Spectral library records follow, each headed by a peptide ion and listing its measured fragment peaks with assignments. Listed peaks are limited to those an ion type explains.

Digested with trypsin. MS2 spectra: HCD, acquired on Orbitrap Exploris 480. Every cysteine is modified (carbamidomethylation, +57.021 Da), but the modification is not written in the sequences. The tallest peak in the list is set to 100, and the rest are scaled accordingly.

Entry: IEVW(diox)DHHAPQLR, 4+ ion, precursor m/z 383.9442
110.071	75	immonium H
158.092	6	y1-NH3
175.118	28	y1
181.108	6	int. HA-CO
209.103	10	int. HA
215.138	25	a2
225.098	5	int. DH-CO
226.118	10	int. PQ
243.133	20	b2
247.130	5	int. HH-CO
248.647	10	y4-NH3 2+
253.093	18	int. DH
257.160	30	y4 2+
275.125	15	int. HH
288.202	25	y2
361.208	23	y6 2+
390.151	5	int. DHH
399.233	20	y3-NH3
416.260	23	y3
429.737	25	y7 2+
471.159	4	int. W(diox)DH
487.250	10	y8 2+
496.286	10	y4-NH3
513.313	100	y4
567.325	7	y5-NH3
584.350	63	y5
587.278	6	y9-H2O 2+
587.775	9	y9-NH3 2+
596.283	15	y9 2+
608.218	4	int. W(diox)DHH
704.383	7	y6-NH3
721.408	42	y6
Probability: 0.90

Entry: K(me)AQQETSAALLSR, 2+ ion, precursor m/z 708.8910
112.087	13	immonium R-NH3
115.123	40	a1
158.092	18	y1-NH3
175.118	89	y1
197.128	15	b2-NH3
214.155	31	b2
245.124	18	y2-NH3
257.124	10	int. QQ
262.151	29	y2
324.202	19	b3-H2O
342.213	24	b3
358.207	14	y3-NH3
375.234	23	y3
465.236	16	b9 2+
470.271	14	b4
488.318	11	y4
559.355	15	y5
571.316	11	a5
593.312	17	y11-H2O 2+
599.315	35	b5
630.394	15	y6
699.891	63	precursor-H2O 2+
700.388	80	precursor-H2O 2+ 13C
717.428	37	y7
818.471	63	y8
858.425	15	b8
929.465	45	b9
947.514	67	y9
1042.552	45	b10
1058.550	12	y10-NH3
1075.571	74	y10
1155.635	14	b11
1185.619	12	y11-H2O
1186.612	20	y11-NH3
1203.629	67	y11
1274.666	100	y12
Probability: 0.90

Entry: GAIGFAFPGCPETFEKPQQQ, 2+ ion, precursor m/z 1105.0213
120.081	8	immonium F
226.118	6	int. PQ
257.124	6	y2-H2O
275.135	6	y2
276.133	17	int. GFA
299.172	5	b4
302.149	5	int. FPG
315.112	9	int. PGC
354.177	8	int. PQQ
389.218	6	int. AIGF
418.244	10	a5
446.239	8	b5
462.178	4	int. FPGC
489.281	9	a6
500.245	28	y4
517.275	20	b6
604.263	6	int. PETFE
628.344	18	y5
636.350	13	a7
646.336	9	b7-H2O
664.344	12	b7
732.357	9	int. PETFEK
757.381	6	y6
773.353	31	y13 2+
846.885	17	y14 2+
1005.497	7	y8
1231.594	33	y10
1448.644	7	y12
1527.695	5	y13-H2O
1528.682	10	y13-NH3
1545.699	100	y13
1692.770	14	y14
1763.801	9	y15
Probability: 0.99